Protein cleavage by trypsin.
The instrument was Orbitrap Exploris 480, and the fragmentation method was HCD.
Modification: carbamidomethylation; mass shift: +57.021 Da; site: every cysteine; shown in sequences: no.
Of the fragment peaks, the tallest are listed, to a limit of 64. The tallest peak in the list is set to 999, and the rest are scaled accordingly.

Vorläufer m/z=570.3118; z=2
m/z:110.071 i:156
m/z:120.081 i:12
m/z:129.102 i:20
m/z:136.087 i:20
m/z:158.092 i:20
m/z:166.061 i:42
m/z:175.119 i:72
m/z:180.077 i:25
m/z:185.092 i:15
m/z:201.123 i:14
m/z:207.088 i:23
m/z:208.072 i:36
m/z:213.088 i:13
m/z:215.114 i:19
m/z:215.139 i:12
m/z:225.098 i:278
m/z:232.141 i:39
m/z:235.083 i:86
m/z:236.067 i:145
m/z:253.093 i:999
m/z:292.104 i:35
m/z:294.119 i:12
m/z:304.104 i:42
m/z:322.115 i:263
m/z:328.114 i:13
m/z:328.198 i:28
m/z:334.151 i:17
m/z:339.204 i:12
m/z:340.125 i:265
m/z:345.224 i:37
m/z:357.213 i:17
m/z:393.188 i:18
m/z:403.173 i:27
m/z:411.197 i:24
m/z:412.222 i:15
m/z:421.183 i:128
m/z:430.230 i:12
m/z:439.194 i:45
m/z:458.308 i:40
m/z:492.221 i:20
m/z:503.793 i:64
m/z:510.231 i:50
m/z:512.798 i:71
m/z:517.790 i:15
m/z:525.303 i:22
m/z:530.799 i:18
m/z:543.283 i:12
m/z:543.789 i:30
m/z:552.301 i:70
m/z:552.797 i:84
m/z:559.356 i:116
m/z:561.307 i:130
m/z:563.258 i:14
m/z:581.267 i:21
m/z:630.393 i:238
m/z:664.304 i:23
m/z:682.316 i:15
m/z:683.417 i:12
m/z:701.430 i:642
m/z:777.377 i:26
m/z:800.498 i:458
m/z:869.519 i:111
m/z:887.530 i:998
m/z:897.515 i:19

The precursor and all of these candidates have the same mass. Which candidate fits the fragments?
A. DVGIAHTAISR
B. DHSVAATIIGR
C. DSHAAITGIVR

Selected: B, DHSVAATIIGR. Matched b and y ions: 2 for A, 16 for B and 4 for C.

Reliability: near certain
Matched peaks:
175.119: y1
232.141: y2
345.224: y3
458.308: y4
559.356: y5
630.393: y6
701.430: y7
800.498: y8
887.530: y9
512.798: y10^2
253.093: b2
340.125: b3
439.194: b4
510.231: b5
581.267: b6
682.316: b7
158.092: y1-17
215.114: y2-17
328.198: y3-17
683.417: y7-18
869.519: y9-18
503.793: y10-18^2
235.083: b2-18
322.115: b3-18
421.183: b4-18
492.221: b5-18
563.258: b6-18
664.304: b7-18
225.098: a2
411.197: a4
561.307: p-18^2
215.139: internal-TI
357.213: internal-AATI
110.071: imm H